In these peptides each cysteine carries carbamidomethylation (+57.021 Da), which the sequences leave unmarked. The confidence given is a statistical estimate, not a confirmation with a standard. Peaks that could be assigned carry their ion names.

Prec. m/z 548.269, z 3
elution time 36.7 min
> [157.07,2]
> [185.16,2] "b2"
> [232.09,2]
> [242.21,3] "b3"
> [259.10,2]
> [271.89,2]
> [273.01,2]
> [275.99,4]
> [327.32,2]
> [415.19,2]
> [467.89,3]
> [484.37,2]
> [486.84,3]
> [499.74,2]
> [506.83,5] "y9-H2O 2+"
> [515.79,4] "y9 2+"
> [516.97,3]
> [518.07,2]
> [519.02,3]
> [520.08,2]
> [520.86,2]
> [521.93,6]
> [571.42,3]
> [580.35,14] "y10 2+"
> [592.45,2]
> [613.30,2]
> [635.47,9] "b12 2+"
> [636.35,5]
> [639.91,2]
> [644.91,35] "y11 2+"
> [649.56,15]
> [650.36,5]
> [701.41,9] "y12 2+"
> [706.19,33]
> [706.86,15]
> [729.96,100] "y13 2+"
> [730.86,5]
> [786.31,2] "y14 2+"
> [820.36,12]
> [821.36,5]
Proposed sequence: ALGLEES(fo)PEEEGKAR
Chance of being right: 0.35

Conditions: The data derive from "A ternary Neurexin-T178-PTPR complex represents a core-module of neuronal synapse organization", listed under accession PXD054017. Organisms in this study: Mus musculus and Rattus norvegicus. Cleaved with trypsin. Low-resolution MS/MS; allow 0.5 m/z on fragment masses.